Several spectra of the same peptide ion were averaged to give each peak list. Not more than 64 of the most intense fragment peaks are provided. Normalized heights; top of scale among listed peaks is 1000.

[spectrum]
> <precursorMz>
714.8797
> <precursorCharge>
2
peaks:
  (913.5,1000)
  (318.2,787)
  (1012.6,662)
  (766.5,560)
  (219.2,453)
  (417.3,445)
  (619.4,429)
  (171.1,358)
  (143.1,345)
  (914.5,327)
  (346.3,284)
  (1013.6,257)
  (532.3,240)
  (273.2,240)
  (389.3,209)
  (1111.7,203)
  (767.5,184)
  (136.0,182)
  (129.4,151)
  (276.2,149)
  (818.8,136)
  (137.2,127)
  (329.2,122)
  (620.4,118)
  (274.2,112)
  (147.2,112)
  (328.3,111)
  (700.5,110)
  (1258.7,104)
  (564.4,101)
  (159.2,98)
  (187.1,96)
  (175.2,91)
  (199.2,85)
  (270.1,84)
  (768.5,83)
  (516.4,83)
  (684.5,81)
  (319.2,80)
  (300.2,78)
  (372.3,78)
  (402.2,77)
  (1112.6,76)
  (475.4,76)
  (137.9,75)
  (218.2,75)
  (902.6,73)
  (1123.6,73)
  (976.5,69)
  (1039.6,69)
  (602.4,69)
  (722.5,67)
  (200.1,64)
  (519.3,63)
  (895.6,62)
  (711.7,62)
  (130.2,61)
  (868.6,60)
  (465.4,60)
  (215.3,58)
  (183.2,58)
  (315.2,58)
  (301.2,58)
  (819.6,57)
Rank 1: AVFVVFFSGEQAK (confidence 0.99)
Calculated monoisotopic mass: 1427.7449 Da
Explained intensity: 67%
Order taken from the database: A1-V2
Peak labels: 143.1 = a2; 147.2 = y1; 171.1 = b2; 218.2 = y2; 300.2 = b3-H2O; 318.2 = b3; 328.3 = y3-H2O; 329.2 = y3-NH3; 346.3 = y3; 389.3 = a4; 417.3 = b4; 475.4 = y4; 516.4 = b5; 532.3 = y5; 602.4 = y6-NH3; 619.4 = y6; 620.4 = y6 isotope; 766.5 = y7; 767.5 = y7 isotope; 895.6 = y8-H2O; 913.5 = y8; 914.5 = y8 isotope; 1012.6 = y9; 1013.6 = y9 isotope; 1111.7 = y10; 1112.6 = y10 isotope; 1258.7 = y11

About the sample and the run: Species: Zea mays. Fragmentation method: HCD. Low-resolution MS/MS; allow 0.5 m/z on fragment masses.